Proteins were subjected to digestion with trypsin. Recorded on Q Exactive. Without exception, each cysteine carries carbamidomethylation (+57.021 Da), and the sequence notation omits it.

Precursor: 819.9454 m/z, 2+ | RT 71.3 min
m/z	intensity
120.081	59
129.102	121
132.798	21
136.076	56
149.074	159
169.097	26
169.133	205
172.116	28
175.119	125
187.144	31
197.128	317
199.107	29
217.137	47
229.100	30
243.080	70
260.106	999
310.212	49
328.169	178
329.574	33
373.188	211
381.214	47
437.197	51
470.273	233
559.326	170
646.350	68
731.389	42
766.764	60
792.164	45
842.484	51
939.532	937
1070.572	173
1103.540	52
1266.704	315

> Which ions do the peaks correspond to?
260.106 is b2+, 939.532 is y9+, 197.128 is int. PV, 1266.704 is y12+, 470.273 is y9++, 373.188 is b3+, 169.133 is int. PV-CO, 328.169 is int. PVM, 1070.572 is y10+, 559.326 is y5+, 129.102 is y1-H2O+, 243.080 is b2-NH3+, 646.350 is y6+, 842.484 is y8+, 310.212 is int. LPV, 381.214 is int. PPVS, 229.100 is int. MP

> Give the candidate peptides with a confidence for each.
MQLPVMPPVSPMLAK, 99%

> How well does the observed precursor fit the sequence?
Against the calculated m/z of 819.9426, the error is +3.4 ppm.

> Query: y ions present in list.
y5, y6, y8, y9, y10 and y12.